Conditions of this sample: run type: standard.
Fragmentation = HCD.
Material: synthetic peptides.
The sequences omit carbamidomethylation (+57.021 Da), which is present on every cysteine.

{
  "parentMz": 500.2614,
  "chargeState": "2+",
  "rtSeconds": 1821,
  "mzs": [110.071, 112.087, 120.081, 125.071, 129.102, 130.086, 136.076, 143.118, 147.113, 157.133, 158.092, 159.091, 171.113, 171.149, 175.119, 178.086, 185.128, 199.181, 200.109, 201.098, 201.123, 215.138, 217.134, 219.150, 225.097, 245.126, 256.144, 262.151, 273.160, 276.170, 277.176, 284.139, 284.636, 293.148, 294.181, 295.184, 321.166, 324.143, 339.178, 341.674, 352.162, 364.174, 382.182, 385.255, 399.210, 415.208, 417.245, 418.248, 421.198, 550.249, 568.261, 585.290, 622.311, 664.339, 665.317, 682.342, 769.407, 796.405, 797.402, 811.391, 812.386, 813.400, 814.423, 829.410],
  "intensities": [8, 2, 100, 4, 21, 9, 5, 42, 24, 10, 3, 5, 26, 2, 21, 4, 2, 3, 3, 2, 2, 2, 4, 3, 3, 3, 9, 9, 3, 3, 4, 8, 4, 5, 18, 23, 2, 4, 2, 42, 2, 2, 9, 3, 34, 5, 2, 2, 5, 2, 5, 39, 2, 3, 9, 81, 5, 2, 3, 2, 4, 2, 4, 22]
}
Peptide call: AVFPWHSR
Confidence: 0.99
Other possibilities: none found
Modified residues: none | Elemental formula: C48H66N14O10 | Calculated mass: 998.5086 Da | Error: -0.4 ppm | Share of listed intensity explained: 71% | Precursor neutral mass: 998.508 Da | Order taken from the database: A1-V2
Labelled peaks: imm H (110.07) | imm R-NH3 (112.09) | imm F (120.08) | a2 (143.12) | y1-NH3 (158.09) | imm W (159.09) | b2 (171.11) | y1 (175.12) | internal HS (225.10) | y2-NH3 (245.13) | y2 (262.15) | y4-H2O^2 (284.14) | y4-NH3^2 (284.64) | y4^2 (293.15) | internal WH (324.14) | y5^2 (341.67) | y3-NH3 (382.18) | y3 (399.21) | y6^2 (415.21) | internal PWH (421.20) | y4-NH3 (568.26) | y4 (585.29) | y5-NH3 (665.32) | y5 (682.34) | y6-NH3 (812.39) | y6 (829.41)